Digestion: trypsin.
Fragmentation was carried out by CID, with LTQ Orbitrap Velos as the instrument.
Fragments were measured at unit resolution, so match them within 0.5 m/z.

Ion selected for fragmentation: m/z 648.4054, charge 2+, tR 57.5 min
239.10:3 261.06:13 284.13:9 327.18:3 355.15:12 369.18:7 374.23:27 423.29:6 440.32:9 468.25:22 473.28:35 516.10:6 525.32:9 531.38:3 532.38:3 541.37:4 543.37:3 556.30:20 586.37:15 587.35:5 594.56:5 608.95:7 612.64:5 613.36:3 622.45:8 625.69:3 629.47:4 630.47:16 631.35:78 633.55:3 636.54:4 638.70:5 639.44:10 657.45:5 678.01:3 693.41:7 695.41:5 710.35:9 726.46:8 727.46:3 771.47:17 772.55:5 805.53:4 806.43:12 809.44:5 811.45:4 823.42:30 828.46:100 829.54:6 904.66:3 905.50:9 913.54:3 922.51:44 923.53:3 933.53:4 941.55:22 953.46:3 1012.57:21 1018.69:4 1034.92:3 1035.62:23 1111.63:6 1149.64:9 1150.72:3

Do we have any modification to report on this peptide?
No, there is none to report.

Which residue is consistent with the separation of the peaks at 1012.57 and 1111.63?
For a gap of 99.06, the match is valine (V), with residue mass 99.07.

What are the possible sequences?
* ALVALGNALVINK | 99%

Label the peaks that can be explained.
y2 +NK at 261.06, y3 +I at 374.23, y4 +V at 473.28, y5 +L at 586.37, y6 +A at 657.45, y7 +N at 771.47, y8 +G at 828.46, y9 +L at 941.55, y10 +A at 1012.57, y11 +V at 1111.63, y11^2 at 556.30, b3 +ALV at 284.13, b4 +A at 355.15, b5 +L at 468.25, b6 +G at 525.32, b8 +NA at 710.35, b9 +L at 823.42, b10 +V at 922.51, b11 +I at 1035.62, b12 +N at 1149.64, y8-NH3 at 811.45, b8-NH3 at 693.41, b9-H2O at 805.53, b9-NH3 at 806.43, b10-H2O at 904.66, b10-NH3 at 905.50, b11-NH3 at 1018.69, a4 at 327.18, a5 at 440.32, y5 M+1 at 587.35, y7 M+1 at 772.55, y8 M+1 at 829.54, b12 M+1 at 1150.72

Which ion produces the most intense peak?
m/z 828.46, ion y8, the last 8 residues (GNALVINK), charge 1+.

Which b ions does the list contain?
b3, b4, b5, b6, b8, b9, b10, b11 and b12.

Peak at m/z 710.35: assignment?
What appears at m/z 710.35 is b8, namely the first 8 residues (ALVALGNA), charge 1+.

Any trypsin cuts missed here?
No missed cleavages.